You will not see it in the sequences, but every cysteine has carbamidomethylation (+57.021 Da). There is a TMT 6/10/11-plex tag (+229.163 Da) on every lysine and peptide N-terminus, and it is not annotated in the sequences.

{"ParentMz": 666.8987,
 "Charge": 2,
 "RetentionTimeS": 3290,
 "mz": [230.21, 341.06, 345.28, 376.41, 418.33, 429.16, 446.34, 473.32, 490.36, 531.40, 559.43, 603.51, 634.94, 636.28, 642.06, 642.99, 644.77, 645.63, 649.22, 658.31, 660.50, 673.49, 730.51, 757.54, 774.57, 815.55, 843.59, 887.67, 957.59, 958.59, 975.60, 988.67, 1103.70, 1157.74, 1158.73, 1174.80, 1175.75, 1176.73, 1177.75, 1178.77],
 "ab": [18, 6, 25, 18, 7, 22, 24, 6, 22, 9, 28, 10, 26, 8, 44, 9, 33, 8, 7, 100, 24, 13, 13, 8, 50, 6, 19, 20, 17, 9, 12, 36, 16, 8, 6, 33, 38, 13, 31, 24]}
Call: DTINGLNK 99%
Modifications: only the fixed ones
Theoretical neutral mass: 1331.7815 Da
Precursor mass error: +1.0 ppm
Share of listed intensity explained: 56%
Bonds covered: 7 of 7
Protein match: Peptide-N(4)-(N-acetyl-beta-glucosaminyl)asparagine amidase (NGLY1, Q96IV0)
Position in protein: 412-419
Identified fragments: 658.31 prec-H2O++ | 774.57 y5 | 988.67 y7 | 559.43 b3 | 345.28 b1 | 660.50 y4 | 446.34 b2 | 490.36 y2 | 887.67 y6 | 843.59 b6 | 376.41 y1 | 957.59 b7 | 673.49 b4 | 730.51 b5 | 603.51 y3 | 958.59 b7 M+1 | 531.40 a3 | 757.54 y5-NH3 | 418.33 a2 | 473.32 y2-NH3 | 815.55 a6

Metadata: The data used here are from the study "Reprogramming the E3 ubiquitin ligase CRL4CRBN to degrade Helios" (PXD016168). Organism of origin: Homo sapiens. Experimental condition: run type: fraction series; strain: Jurkat; material: cells; health: T-cell acute lymphoblastic leukemia cell line; time: 4 hours; tmt channels: vehicle (DMSO) x3, ALV1 1 µM, ALV2 1 µM; fraction: 20. The peptides result from digestion with trypsin. Fragmentation by CID; spectra measured on Orbitrap Fusion Lumos. Expect fragment mass errors of up to 0.5 m/z.